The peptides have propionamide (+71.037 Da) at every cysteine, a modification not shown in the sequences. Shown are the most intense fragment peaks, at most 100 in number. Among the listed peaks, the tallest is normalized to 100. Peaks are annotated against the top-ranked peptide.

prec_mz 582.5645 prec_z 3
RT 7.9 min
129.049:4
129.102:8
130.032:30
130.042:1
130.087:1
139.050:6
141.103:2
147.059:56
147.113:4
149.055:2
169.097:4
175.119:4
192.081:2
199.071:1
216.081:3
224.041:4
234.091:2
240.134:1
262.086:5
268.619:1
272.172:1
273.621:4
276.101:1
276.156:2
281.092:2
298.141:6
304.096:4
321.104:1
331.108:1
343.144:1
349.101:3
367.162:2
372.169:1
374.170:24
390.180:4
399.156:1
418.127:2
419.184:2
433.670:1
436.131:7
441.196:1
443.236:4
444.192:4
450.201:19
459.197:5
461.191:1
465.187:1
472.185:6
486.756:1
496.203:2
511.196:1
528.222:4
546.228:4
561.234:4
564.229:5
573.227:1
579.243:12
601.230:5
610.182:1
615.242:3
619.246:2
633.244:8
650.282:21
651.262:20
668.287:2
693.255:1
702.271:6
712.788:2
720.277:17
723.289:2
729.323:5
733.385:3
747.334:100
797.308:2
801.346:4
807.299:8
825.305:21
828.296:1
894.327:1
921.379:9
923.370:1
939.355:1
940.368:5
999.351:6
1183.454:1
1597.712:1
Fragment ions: y1 = 147.113 | y2 = 276.156 | y3 = 450.201 | y4 = 579.243 | y5 = 650.282 | y6 = 747.334 | y6^2+ = 374.170 | y7 = 921.379 | y7^2+ = 461.191 | b3 = 390.180 | b4 = 564.229 | b5 = 651.262 | b6 = 825.305 | b7 = 999.351 | y1-18 = 129.102 | y1-17 = 130.087 | y4-18 = 561.234 | y6-18 = 729.323 | b3-18 = 372.169 | b5-18 = 633.244 | b6-18 = 807.299 | a6 = 797.308 | internal-PA-28 = 141.103 | internal-PA = 169.097 | internal-SC-28 = 234.091 | internal-SC = 262.086 | internal-EC-28 = 276.101 | internal-PAE = 298.141 | internal-EC = 304.096 | internal-CC-28 = 321.104 | internal-CPA = 343.144 | internal-CC = 349.101 | internal-SCC = 436.131 | internal-CPAE = 472.185 | internal-PAECE = 601.230 | internal-CCSC = 610.182
Sequences that fit:
  KSCCSCCPAECEK [0.99]
Modified residues: only the fixed ones; Theoretical neutral mass: 1744.6711 Da; Backbone bonds with an ion: 10 of 12; Protein's organism: Homo sapiens; Observed mass: 1744.672 Da; Residues the ladder does not order: K1-C3

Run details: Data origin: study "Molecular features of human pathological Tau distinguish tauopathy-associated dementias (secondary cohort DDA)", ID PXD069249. The sample analysed here came from Homo sapiens. Experimental condition: material: brain tissue, Brodmann area 39; extract: sarkosyl-insoluble fraction; clinical group: Pick's disease. Digestion of the proteins employed trypsin. Tandem mass spectra were obtained on Q Exactive HF by means of HCD fragmentation.